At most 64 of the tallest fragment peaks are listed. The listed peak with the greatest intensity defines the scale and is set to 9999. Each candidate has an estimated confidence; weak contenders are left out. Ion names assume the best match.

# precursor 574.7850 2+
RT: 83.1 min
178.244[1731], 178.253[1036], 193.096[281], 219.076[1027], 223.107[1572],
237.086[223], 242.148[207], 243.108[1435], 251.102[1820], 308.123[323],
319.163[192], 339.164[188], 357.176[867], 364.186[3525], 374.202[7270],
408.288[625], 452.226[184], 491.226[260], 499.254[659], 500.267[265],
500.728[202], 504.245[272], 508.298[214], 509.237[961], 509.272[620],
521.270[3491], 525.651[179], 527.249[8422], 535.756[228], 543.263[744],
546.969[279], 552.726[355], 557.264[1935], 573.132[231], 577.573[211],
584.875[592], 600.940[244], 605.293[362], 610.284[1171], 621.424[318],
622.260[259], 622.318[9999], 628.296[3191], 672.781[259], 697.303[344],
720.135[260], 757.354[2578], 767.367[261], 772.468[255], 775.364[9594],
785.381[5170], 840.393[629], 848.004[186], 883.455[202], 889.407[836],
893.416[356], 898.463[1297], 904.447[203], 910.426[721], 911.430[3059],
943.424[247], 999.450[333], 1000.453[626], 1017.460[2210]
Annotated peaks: 374.20 y3 +NQL; 521.27 y4 +F; 622.32 y5 +T; 785.38 y6 +Y; 898.46 y7 +I; 251.10 b2 +SY; 364.19 b3 +I; 527.25 b4 +Y; 628.30 b5 +T; 775.36 b6 +F; 889.41 b7 +N; 1017.46 b8 +Q; 242.15 y2-H2O; 357.18 y3-NH3; 504.25 y4-NH3; 605.29 y5-NH3; 767.37 y6-H2O; 509.24 b4-H2O; 610.28 b5-H2O; 757.35 b6-H2O; 999.45 b8-H2O; 223.11 a2; 499.25 a4; 243.11 internal-NQ; 491.23 internal-TFNQ
Best hit: SYIYTFNQL
P(correct): 0.99
Could also be: -
PTMs: none
Molecular formula: C55H77N11O16
Calculated mass: 1147.5550 Da
Matched intensity: 77%
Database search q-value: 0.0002
From protein: E3 ubiquitin-protein ligase TRIM58 (TRIM58, Q8NG06)
Organism: Homo sapiens
Observed mass: 1147.555 Da

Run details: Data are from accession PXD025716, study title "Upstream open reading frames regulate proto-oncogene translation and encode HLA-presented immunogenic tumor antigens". The sample derives from Homo sapiens. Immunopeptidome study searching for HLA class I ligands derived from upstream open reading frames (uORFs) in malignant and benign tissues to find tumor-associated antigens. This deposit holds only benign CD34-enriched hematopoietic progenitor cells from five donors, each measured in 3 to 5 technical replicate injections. Experimental condition: material: CD34-enriched hematopoietic progenitor cells from mobilized blood; clinical group: benign (no hematological malignancy); extract: HLA class I peptides (W6/32 immunoaffinity); method: nano-LC-MS/MS, Orbitrap Fusion Lumos, CID, positive. Protease: none. Fragmented by CID.